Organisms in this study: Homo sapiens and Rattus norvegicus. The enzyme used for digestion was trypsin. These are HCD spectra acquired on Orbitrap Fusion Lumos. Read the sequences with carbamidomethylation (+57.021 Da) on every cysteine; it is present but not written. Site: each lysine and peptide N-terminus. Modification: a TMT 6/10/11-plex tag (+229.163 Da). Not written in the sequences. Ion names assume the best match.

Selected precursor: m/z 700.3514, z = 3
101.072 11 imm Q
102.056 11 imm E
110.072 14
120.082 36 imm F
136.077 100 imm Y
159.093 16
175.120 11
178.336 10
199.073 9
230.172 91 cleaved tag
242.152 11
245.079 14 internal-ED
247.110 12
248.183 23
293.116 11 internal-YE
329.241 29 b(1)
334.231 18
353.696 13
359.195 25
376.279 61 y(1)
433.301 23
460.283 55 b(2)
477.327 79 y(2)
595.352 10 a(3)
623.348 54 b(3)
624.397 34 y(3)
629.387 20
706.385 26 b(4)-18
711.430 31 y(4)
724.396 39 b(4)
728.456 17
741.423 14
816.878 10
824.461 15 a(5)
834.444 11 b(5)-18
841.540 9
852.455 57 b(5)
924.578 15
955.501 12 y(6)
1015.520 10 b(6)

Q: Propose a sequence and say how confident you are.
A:
1) VMYTQYEDESFTK [0.99]

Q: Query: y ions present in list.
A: y1, y2, y3, y4 and y6.